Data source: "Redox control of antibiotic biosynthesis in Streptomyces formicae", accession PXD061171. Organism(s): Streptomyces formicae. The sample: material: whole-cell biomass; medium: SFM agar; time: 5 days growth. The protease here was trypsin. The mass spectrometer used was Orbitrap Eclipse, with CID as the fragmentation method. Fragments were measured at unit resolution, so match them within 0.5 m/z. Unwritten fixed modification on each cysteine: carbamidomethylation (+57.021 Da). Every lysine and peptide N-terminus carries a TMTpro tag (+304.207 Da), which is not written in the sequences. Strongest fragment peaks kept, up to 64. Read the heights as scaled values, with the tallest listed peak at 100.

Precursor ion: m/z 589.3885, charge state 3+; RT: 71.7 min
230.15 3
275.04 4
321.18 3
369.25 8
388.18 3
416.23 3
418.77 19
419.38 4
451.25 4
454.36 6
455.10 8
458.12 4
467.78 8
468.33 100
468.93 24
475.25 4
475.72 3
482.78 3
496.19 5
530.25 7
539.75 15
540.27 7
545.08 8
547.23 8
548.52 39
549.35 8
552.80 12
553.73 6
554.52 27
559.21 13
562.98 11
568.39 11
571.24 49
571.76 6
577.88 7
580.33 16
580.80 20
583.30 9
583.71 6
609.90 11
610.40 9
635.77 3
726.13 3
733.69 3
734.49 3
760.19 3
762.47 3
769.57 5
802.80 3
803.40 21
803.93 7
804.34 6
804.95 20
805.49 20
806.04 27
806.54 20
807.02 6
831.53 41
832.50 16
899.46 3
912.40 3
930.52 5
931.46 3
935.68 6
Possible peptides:
* KVVPWPK [0.99]
PTMs: only the fixed ones
Explained intensity: 35%
Cleavages seen: 6 of 6
Protein: Putative lipoprotein lplA (KY5_2242, A0A291Q643)
Position in protein: 47-53
Taxon: Streptomyces formicae
Measured neutral mass: 1765.144 Da
Residues whose order the peaks leave open: none
Annotated peaks:
230.15 3 ?
275.04 4 ?
321.18 3 ?
369.25 8 b1^2+
388.18 3 ?
416.23 3 y4^2+
418.77 19 b2^2+
419.38 4 ?
451.25 4 y1
454.36 6 ?
455.10 8 ?
458.12 4 ?
467.78 8 ?
468.33 100 b3^2+
468.93 24 ?
475.25 4 ?
475.72 3 ?
482.78 3 ?
496.19 5 ?
530.25 7 ?
539.75 15 ?
540.27 7 ?
545.08 8 ?
547.23 8 ?
548.52 39 y2
549.35 8 y2 M+1
552.80 12 ?
553.73 6 ?
554.52 27 ?
559.21 13 ?
562.98 11 ?
568.39 11 ?
571.24 49 ?
571.76 6 ?
577.88 7 ?
580.33 16 ?
580.80 20 ?
583.30 9 ?
583.71 6 ?
609.90 11 b5^2+
610.40 9 ?
635.77 3 ?
726.13 3 ?
733.69 3 ?
734.49 3 y3
760.19 3 ?
762.47 3 ?
769.57 5 ?
802.80 3 ?
803.40 21 ?
803.93 7 ?
804.34 6 ?
804.95 20 ?
805.49 20 ?
806.04 27 ?
806.54 20 ?
807.02 6 ?
831.53 41 y4
832.50 16 y4 M+1
899.46 3 ?
912.40 3 ?
930.52 5 y5
931.46 3 y5 M+1
935.68 6 b3